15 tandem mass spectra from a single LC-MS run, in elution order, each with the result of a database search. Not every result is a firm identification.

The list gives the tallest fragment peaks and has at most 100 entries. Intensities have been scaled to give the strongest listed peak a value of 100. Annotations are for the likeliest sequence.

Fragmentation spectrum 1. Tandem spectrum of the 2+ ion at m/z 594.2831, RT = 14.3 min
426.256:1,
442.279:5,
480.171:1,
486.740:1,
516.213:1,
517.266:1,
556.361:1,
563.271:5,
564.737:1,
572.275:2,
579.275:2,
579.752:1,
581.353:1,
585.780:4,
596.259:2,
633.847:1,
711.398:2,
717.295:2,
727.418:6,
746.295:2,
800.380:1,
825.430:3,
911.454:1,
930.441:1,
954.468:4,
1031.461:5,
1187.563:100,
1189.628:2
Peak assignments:
1187.563  precursor
727.418  y6
442.279  y4
585.780  precursor-NH3²⁺
954.468  y8-NH3
825.430  y7-NH3
746.295  b6
581.353  y5-NH3
Best candidate: SEEDERPIGR, tentative

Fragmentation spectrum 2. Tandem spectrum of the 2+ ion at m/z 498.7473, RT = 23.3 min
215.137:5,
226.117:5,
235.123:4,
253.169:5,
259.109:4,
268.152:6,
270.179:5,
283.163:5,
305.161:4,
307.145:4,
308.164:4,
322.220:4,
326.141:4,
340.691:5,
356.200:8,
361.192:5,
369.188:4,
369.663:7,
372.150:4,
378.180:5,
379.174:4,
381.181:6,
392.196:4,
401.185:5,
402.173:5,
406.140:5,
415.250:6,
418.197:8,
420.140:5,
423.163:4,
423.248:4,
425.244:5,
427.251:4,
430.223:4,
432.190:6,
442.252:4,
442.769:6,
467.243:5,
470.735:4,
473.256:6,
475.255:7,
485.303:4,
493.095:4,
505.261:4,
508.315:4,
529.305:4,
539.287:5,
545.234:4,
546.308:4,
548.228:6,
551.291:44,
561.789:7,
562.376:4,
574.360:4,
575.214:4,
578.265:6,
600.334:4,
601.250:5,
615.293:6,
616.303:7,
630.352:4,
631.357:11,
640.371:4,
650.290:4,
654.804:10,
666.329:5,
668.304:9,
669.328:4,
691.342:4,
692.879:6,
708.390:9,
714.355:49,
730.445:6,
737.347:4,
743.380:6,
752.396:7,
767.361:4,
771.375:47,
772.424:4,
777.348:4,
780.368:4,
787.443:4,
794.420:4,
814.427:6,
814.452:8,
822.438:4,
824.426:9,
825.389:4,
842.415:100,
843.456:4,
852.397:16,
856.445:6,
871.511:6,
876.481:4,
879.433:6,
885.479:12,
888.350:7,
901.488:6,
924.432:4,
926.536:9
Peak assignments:
842.415  y8
714.355  y6
771.375  y7
551.291  y5
226.117  b3
305.161  y2-NH3
825.389  y8-NH3
Best candidate: GPAGYSAAFR, fair

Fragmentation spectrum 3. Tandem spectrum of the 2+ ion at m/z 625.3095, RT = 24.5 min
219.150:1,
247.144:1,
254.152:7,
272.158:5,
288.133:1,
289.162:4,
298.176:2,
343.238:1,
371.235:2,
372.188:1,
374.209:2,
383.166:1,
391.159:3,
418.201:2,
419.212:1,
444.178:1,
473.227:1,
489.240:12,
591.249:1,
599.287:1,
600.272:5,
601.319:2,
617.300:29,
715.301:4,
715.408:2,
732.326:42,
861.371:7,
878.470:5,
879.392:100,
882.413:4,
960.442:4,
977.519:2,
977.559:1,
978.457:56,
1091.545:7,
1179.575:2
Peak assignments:
879.392  y7
978.457  y8
732.326  y6
617.300  y5
489.240  y4
861.371  y7-H2O
254.152  b3-H2O
1091.545  y9
600.272  y5-NH3
272.158  b3
960.442  y8-H2O
715.301  y6-NH3
289.162  y2
391.159  internal-FDQ
418.201  y3
371.235  b4
247.144  internal-VF
599.287  y5-H2O
219.150  internal-VF-CO
Best candidate: ASIVFDQAENR, firm
Theoretical neutral mass: 1248.6099 Da
Precursor mass error: -4.3 ppm
Bond coverage: 8 of 10
Order taken from the database: A1-S2, N10-R11

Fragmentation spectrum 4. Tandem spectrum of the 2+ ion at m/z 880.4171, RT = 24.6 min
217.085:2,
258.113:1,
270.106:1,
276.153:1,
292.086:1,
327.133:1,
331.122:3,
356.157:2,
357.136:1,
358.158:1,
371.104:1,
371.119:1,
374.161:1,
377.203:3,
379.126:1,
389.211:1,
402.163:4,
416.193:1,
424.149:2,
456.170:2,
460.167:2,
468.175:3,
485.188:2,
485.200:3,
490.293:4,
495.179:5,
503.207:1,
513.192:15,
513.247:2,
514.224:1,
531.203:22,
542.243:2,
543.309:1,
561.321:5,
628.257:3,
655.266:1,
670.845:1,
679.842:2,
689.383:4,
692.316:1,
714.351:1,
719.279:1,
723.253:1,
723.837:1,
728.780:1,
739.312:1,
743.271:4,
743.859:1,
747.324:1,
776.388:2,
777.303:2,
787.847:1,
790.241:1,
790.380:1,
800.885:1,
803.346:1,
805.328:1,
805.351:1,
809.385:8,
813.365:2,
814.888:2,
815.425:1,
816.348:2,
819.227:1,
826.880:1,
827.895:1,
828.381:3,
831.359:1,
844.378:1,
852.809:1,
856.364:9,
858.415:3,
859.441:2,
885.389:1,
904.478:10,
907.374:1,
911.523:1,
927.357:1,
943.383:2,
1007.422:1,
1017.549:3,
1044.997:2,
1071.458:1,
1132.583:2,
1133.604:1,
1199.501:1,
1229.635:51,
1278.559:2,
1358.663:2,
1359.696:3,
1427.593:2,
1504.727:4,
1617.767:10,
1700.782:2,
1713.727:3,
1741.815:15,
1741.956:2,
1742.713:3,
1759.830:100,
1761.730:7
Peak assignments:
1759.830  precursor
1229.635  y11
531.203  b6
513.192  b6-H2O
1617.767  y15
904.478  y8
856.364  b9
809.385  y15²⁺
561.321  y5
689.383  y6
402.163  b5
490.293  y4
743.271  b8
377.203  y3
628.257  b7
1017.549  y9
331.122  internal-ADGS
943.383  b10
1132.583  y10
1358.663  y12
679.842  y12²⁺
800.885  y15-NH3²⁺
503.207  a6
543.309  y5-H2O
670.845  y12-H2O²⁺
714.351  y13-H2O²⁺
276.153  y2
1071.458  b11
258.113  b3
1199.501  b12
Best candidate: AADGSEPDLSQQALTEK, firm
Theoretical neutral mass: 1758.8272 Da
Precursor mass error: -4.3 ppm
Bond coverage: 13 of 16
Order taken from the database: G4-S5, E16-K17

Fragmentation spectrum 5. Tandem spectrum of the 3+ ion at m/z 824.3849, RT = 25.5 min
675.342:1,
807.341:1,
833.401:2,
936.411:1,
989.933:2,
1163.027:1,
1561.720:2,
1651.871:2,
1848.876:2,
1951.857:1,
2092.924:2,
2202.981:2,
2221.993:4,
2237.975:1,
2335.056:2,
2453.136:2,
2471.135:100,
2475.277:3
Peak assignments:
2471.135  precursor
1848.876  y17
2202.981  y20-H2O
2092.924  y19
675.342  b12²⁺
2237.975  b20
1951.857  b17
1163.027  b21²⁺
807.341  y8
Best candidate: HLQEN[+0.9840]GDRTAIIWEGDDASQSK, fair

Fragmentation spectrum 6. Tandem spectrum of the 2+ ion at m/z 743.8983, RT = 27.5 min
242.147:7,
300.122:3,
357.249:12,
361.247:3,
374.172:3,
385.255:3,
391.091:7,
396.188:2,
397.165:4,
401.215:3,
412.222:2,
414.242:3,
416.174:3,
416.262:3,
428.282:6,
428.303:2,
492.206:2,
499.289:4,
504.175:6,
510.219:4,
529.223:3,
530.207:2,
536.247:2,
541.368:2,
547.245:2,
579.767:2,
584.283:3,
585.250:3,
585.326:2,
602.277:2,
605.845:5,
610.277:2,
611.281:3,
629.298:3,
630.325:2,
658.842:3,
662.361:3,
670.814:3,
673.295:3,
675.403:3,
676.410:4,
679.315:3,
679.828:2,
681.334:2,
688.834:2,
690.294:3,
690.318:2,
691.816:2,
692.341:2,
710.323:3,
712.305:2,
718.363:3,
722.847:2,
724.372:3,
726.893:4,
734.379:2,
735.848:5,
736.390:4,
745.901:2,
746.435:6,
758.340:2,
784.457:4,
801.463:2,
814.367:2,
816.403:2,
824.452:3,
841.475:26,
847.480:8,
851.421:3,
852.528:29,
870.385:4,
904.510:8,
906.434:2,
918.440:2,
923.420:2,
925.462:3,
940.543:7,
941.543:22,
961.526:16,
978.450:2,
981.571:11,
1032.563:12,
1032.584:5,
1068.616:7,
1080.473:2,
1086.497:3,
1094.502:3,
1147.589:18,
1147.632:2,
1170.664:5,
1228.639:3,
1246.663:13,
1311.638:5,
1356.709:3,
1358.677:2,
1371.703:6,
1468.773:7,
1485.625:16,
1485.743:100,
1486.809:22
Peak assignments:
841.475  y8
357.249  y3
940.543  y9
1068.616  y10
428.282  y4
784.457  y7
529.223  b5-H2O
824.452  y8-NH3
300.122  b3-H2O
585.326  y11²⁺
541.368  y5
547.245  b5
530.207  b5-NH3
Best candidate: STETQVGNELAPLK, good
Theoretical neutral mass: 1485.7675 Da
Precursor mass error: +9.8 ppm
Bond coverage: 8 of 13
Order taken from the database: S1-E3, N8-E9, P12-K14

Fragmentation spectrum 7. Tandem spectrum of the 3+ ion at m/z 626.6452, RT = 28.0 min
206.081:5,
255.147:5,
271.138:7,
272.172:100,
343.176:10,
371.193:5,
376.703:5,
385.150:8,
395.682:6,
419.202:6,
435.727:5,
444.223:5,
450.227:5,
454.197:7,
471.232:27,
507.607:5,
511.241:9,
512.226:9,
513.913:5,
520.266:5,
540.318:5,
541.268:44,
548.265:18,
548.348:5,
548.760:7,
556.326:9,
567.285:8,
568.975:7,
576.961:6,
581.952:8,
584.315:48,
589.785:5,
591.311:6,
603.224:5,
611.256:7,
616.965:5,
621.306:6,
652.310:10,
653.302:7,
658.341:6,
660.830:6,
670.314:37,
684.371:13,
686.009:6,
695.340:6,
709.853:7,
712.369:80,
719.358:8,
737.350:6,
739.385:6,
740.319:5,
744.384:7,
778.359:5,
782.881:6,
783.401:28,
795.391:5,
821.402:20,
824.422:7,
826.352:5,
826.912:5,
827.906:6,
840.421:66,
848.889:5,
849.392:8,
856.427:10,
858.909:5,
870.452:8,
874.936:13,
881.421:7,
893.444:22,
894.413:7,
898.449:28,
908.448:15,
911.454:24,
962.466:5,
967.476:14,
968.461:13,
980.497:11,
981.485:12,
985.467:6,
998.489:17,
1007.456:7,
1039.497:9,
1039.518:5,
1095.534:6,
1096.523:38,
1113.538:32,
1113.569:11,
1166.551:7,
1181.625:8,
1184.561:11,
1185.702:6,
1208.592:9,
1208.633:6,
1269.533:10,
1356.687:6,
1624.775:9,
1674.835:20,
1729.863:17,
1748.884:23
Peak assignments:
272.172  y2
712.369  b6
840.421  y8
584.315  b5
541.268  y5
670.314  y6
783.401  y7
898.449  b7
471.232  b4
911.454  y9
893.444  y9-H2O
548.265  b10²⁺
967.476  b8
980.497  y10
652.310  y6-H2O
343.176  b3
511.241  b9-NH3²⁺
870.452  a7
567.285  b5-NH3
1166.551  y11
271.138  y5²⁺
454.197  b4-NH3
881.421  b7-NH3
695.340  b6-NH3
660.830  b12-NH3²⁺
1095.534  b10
1208.633  b11
444.223  y4
371.193  internal-AGIE
255.147  y2-NH3
962.466  y10-H2O
Best candidate: RADQIQWS[-18.0106]AGIEPGDPR, good
Theoretical neutral mass: 1876.9180 Da
Precursor mass error: -2.3 ppm
Bond coverage: 12 of 16
Order taken from the database: R1-D3, G14-D15, P16-R17

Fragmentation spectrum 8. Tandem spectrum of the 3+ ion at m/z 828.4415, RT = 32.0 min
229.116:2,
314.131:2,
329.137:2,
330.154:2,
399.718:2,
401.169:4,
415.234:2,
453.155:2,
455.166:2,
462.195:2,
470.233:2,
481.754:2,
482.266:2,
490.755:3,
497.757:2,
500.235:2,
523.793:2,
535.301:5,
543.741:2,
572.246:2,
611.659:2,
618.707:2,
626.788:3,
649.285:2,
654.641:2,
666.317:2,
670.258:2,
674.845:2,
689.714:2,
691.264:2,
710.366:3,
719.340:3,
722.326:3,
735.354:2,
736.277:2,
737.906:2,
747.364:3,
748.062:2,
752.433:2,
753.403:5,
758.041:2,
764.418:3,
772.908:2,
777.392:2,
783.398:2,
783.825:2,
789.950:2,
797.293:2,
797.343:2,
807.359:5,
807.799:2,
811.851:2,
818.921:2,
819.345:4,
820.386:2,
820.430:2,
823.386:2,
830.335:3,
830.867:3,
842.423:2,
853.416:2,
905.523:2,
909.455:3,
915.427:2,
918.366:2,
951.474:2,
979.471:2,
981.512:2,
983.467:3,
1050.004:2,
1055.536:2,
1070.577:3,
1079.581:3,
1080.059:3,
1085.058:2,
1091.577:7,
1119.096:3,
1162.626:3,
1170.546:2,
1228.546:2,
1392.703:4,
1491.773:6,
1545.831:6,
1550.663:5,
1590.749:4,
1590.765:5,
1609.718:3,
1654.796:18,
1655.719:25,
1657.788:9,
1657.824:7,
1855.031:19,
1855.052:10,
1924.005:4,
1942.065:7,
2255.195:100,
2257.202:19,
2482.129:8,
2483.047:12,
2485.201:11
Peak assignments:
2255.195  y22
1855.052  y18
1942.065  y19
1091.577  y10
1545.831  y15
535.301  y5
401.169  internal-PTDS
1162.626  y11
764.418  y15-H2O²⁺
1070.577  y21-H2O²⁺
1079.581  y21²⁺
1119.096  y22-H2O²⁺
737.906  y14²⁺
905.523  y8
229.116  b2
Best candidate: VEPTDSPVIAQALAGEEIKPGPHK, good
Theoretical neutral mass: 2482.3068 Da
Precursor mass error: -1.6 ppm
Bond coverage: 10 of 23
Order taken from the database: V1-E2, T4-D5, P7-I9, Q11-L13, G15-E16, E17-K19, P20-K24

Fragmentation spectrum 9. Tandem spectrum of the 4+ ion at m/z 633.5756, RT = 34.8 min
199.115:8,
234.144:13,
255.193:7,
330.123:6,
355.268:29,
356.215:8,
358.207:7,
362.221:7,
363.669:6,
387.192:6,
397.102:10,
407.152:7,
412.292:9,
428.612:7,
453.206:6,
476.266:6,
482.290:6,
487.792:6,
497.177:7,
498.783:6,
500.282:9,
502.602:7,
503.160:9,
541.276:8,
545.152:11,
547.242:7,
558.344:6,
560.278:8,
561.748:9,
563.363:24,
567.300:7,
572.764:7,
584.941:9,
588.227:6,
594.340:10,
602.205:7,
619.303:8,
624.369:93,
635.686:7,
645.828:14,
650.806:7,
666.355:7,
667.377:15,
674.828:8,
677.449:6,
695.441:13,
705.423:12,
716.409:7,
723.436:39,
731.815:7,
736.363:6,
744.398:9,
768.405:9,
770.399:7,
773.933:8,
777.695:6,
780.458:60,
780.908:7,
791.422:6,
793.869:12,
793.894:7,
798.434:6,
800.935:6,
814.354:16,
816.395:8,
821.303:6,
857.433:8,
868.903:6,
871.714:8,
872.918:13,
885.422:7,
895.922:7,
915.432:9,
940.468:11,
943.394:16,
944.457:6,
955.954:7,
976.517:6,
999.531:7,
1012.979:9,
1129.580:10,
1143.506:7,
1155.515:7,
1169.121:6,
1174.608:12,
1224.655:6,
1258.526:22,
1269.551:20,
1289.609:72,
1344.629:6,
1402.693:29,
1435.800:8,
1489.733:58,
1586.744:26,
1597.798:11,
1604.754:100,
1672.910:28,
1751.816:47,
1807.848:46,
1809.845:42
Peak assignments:
1604.754  y14
624.369  b6
1289.609  y11
780.458  b8
1489.733  y13
1751.816  y15
723.436  b7
1402.693  y12
355.268  b3
1586.744  y14-H2O
234.144  y2
695.441  a7
793.869  y14-H2O²⁺
705.423  b7-H2O
1129.580  b11
412.292  b4
407.152  internal-GFDS
895.922  y16-H2O²⁺
362.221  b7²⁺
1224.655  b12-H2O
476.266  y4
736.363  b14²⁺
Best candidate: KLLGPDVGFDSINDRPMAEELSK, firm
Theoretical neutral mass: 2530.2737 Da
Precursor mass error: -0.2 ppm
Bond coverage: 12 of 22
Order taken from the database: K1-L3, P5-D6, N13-D14, R15-E19, E20-L21, S22-K23

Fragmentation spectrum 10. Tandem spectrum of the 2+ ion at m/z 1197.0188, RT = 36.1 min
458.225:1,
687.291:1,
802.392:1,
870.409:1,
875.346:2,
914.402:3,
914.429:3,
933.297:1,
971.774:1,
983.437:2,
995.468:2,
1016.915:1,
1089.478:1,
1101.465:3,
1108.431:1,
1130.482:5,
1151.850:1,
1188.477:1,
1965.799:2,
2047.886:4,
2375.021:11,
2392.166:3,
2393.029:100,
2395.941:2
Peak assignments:
2393.029  precursor
1130.482  y8
914.429  b8
983.437  y7
687.291  b6
1089.478  y17²⁺
458.225  b4
Best candidate: SQEINDQVGEYFEEC[+57.0215]QVYR, good
Theoretical neutral mass: 2392.0278 Da
Precursor mass error: -2.0 ppm
Bond coverage: 6 of 18
Order taken from the database: S1-Q2, E3-I4, N5-D6, Q7-V8, G9-Y11, E13-R19

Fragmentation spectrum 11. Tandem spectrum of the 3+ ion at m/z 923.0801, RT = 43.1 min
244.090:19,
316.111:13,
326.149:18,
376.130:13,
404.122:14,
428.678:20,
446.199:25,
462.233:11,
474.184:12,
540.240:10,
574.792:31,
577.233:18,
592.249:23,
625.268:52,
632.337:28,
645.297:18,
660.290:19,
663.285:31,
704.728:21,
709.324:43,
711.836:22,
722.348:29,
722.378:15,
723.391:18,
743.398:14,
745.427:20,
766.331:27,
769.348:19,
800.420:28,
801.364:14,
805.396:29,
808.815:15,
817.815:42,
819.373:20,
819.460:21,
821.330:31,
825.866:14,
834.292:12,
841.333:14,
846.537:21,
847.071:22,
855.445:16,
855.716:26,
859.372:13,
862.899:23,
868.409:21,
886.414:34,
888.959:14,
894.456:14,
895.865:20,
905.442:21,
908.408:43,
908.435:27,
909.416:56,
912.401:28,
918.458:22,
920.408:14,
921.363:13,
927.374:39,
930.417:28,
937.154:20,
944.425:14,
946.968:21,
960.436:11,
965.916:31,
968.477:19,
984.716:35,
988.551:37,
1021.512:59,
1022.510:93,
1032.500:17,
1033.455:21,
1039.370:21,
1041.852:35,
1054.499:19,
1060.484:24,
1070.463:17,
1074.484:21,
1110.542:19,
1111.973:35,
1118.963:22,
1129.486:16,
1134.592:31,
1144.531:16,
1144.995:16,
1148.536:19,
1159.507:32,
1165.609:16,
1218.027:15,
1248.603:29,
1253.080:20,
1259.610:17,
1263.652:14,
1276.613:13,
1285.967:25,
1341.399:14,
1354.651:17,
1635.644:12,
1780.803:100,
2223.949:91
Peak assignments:
1780.803  y15
1021.512  y9
709.324  y6
1134.592  y10
908.435  y8
446.199  y8-NH3²⁺
819.373  y7-H2O
769.348  y13²⁺
801.364  b8
1263.652  y11
Best candidate: SPSTADEIWNEC[+57.0215]NELLAQDNFSAR, good
Theoretical neutral mass: 2766.2191 Da
Precursor mass error: -0.2 ppm
Bond coverage: 8 of 23
Order taken from the database: S1-I8, N10-E11, C12-N13, A17-Q18, D19-R24

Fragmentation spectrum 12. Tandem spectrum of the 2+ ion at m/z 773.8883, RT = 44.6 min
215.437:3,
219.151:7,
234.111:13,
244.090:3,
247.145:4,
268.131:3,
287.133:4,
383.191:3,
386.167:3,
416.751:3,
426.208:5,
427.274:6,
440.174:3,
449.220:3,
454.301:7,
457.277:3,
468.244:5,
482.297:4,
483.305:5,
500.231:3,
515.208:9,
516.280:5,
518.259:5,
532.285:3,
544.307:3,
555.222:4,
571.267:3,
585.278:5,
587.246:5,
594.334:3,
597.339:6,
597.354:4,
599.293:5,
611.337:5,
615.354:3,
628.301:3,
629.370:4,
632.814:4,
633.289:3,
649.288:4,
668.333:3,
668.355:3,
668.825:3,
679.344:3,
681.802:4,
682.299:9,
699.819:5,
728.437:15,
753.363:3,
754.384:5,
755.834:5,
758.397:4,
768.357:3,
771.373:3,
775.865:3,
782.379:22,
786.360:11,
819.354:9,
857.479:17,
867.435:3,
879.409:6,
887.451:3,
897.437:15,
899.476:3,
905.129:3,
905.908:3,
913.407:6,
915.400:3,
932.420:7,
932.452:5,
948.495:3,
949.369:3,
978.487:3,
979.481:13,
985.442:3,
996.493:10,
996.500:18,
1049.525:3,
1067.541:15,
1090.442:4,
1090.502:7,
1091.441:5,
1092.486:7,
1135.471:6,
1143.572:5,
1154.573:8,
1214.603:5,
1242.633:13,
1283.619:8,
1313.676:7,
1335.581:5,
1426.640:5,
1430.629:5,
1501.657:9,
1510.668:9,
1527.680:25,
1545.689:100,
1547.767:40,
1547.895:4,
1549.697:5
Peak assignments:
857.479  b8
728.437  b7
1242.633  b12
234.111  y2
819.354  y8
1283.619  y13-NH3
219.151  a2
1313.676  b13
1090.502  y11
932.420  y9
597.339  b6-H2O
518.259  y5
1143.572  b11
247.145  b2
287.133  y3-H2O
482.297  internal-PLSAL
457.277  b4
386.167  internal-GDNV
544.307  b5
915.400  y9-NH3
615.354  b6
633.289  y6
Best candidate: FVPLSALEGDNVASQ, firm
Theoretical neutral mass: 1545.7675 Da
Precursor mass error: -3.5 ppm
Bond coverage: 11 of 14
Order taken from the database: F1-V2, P3-L4, S14-Q15

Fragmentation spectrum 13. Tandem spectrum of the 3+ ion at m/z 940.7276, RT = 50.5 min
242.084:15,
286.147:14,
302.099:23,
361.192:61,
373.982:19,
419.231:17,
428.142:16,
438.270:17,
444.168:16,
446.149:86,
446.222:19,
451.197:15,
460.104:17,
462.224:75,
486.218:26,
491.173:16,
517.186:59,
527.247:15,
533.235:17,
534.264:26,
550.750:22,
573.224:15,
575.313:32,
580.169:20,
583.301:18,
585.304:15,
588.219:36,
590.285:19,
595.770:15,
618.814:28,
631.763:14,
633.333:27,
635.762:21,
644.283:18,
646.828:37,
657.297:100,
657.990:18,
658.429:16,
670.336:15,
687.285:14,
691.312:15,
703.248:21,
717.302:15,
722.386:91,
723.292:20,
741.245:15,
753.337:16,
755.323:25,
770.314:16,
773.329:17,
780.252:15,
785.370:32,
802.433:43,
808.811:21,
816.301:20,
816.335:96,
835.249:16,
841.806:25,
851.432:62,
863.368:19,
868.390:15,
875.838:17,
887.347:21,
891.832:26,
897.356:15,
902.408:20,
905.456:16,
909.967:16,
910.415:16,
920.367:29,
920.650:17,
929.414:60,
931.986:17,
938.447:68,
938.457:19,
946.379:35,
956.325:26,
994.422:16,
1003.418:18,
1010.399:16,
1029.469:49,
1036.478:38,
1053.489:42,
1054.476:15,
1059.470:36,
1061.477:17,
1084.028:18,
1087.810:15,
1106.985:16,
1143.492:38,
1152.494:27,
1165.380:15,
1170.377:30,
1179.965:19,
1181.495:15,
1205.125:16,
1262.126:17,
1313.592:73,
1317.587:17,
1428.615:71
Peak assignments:
657.297  y11²⁺
816.335  b8
722.386  y6
446.149  b4
462.224  y4
1313.592  y11
1428.615  y12
851.432  y7
929.414  b9
517.186  b5
1053.489  y9
1143.492  y20-H2O²⁺
588.219  b6
1059.470  y18²⁺
946.379  y16²⁺
575.313  y5
1152.494  y20²⁺
302.099  internal-DAD
703.248  b7
887.347  y15-NH3²⁺
938.457  y8
491.173  internal-DPYD
994.422  y17-NH3²⁺
428.142  b4-H2O
527.247  y9²⁺
286.147  y2-H2O
Best candidate: [+43.0058]-TDADAADLITSDC[+57.0215]DPYDSEFITGER, good
Theoretical neutral mass: 2819.1716 Da
Precursor mass error: -3.8 ppm
Bond coverage: 14 of 24
Order taken from the database: T1-D4, T10-C13, P15-Y16, T22-R25

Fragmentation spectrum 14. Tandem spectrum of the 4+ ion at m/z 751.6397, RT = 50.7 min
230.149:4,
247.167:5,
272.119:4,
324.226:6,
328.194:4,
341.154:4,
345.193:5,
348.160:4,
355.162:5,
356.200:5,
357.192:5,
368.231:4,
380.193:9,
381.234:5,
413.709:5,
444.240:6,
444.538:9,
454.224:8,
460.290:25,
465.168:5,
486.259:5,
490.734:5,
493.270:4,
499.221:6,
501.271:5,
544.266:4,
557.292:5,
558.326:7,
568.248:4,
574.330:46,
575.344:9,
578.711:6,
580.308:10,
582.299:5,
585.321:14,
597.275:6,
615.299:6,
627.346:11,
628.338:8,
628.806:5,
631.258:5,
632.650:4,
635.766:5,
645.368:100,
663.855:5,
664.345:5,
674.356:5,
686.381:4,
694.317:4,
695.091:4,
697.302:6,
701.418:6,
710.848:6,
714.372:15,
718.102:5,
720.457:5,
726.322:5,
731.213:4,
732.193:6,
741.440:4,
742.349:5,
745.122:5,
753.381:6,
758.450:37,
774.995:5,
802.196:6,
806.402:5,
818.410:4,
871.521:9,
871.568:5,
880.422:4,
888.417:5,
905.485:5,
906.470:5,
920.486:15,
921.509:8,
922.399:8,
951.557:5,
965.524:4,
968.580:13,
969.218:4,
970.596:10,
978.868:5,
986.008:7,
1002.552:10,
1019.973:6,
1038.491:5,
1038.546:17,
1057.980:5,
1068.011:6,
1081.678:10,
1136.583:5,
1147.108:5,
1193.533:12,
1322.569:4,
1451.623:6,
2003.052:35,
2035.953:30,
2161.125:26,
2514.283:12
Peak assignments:
645.368  y6
574.330  y5
758.450  y7
2003.052  y17
2035.953  b18
2161.125  y19
460.290  y4
920.486  y16²⁺
714.372  b7
585.321  b6
968.580  y9
2514.283  y22-H2O
627.346  y6-H2O
1081.678  y10
380.193  internal-LHE
871.521  y8
454.224  b5-H2O
628.338  y6-NH3
324.226  internal-LPL
1136.583  y20-H2O²⁺
1057.980  b19-H2O²⁺
951.557  y9-NH3
888.417  b16-H2O²⁺
Best candidate: VDSGIIEESAYYESLHELPLIANTIAR, good
Theoretical neutral mass: 3002.5237 Da
Precursor mass error: +2.0 ppm
Bond coverage: 12 of 26
Order taken from the database: V1-I6, S9-A10, Y12-E17, T24-R27

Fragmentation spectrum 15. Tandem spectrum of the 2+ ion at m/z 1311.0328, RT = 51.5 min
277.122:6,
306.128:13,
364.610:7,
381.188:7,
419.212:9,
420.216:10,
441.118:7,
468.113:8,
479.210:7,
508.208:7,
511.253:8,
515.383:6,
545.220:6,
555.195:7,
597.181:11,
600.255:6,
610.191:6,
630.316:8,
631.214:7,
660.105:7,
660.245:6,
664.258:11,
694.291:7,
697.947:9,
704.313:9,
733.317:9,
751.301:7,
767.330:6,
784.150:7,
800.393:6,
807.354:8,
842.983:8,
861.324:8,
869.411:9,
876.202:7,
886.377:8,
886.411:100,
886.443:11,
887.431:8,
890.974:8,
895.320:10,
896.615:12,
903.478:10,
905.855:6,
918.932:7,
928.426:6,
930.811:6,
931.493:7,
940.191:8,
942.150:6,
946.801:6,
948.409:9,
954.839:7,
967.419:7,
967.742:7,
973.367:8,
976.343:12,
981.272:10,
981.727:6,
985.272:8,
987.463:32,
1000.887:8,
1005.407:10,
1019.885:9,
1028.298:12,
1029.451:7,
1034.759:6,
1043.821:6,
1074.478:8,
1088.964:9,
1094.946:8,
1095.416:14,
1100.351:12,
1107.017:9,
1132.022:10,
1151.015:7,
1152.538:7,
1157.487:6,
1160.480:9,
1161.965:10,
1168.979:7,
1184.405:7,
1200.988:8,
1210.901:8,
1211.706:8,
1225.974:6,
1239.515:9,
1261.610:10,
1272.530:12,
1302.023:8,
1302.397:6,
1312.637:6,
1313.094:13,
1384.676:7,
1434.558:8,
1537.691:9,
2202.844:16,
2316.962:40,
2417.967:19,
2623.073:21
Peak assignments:
886.411  b9
987.463  b10
2202.844  b20
306.128  y3
1272.530  y11
419.212  y4
1302.023  precursor-H2O²⁺
1074.478  b11
660.245  b7
1157.487  y10
545.220  b6
Best candidate: TDADAADLITSDC[+57.0215]DPYDSEFITGE, good
Theoretical neutral mass: 2620.0647 Da
Precursor mass error: -5.2 ppm
Bond coverage: 9 of 23
Order taken from the database: T1-A6, D12-C13, P15-F20, T22-E24

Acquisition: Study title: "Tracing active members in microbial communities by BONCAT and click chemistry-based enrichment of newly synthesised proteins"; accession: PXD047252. Species listed for the study: Saccharomyces cerevisiae and Escherichia coli str. K-12 substr. W3110. The sample: extract: newly synthesised protein eluate (amino acid-blocked streptavidin beads). Proteins were proteolysed with trypsin. MS used: Bruker Daltonics timsTOF series.